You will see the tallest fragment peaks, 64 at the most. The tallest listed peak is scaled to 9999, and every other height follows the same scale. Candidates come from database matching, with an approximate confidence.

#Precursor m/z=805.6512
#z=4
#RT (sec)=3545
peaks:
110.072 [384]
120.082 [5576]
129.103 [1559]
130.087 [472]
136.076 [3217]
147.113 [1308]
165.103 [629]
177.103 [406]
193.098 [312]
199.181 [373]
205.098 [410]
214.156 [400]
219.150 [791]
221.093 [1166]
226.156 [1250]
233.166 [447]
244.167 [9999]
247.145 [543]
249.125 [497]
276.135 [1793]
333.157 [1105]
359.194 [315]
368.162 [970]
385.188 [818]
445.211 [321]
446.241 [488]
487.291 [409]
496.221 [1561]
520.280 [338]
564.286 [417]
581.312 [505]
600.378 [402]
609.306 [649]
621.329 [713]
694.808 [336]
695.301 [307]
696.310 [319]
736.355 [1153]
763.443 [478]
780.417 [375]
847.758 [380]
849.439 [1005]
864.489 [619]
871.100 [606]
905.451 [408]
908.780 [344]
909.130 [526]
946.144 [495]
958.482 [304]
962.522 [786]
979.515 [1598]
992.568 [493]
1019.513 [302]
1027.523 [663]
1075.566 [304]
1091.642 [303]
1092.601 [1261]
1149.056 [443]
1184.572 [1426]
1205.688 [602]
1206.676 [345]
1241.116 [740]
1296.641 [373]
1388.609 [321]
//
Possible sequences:
  YGFQIAMENIHSEMYSLLIDTYIKDPK [0.99]
PTMs: none; Elemental formula: C147H223N33O44S2; Error: +2.8 ppm; Matched intensity: 70%; Backbone bonds with an ion: 15 of 26; Stretches of unproven order: A6-L17
Fragment ions: imm. H (110.072), imm. F (120.082), y1-18 (129.103), y1-17 (130.087), imm. Y (136.076), y1 (147.113), int GF-28 (177.103), a2 (193.098), int GF (205.098), b2 (221.093), y2-18 (226.156), y2 (244.167), int FQ (276.135), int GFQ (333.157), y3 (359.194), b3 (368.162), int IAME (445.211), int GFQI (446.241), y4 (487.291), b4 (496.221), int YIKD (520.280), a5 (581.312), y5 (600.378), b5 (609.306), y6 (763.443), y7 (864.489), y22^3 (871.100), y8 (979.515), y26^3 (1019.513), y9-17 (1075.566), y9 (1092.601), y10 (1205.688)

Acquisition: Origin (species): Homo sapiens. Note that fragmentation was by HCD.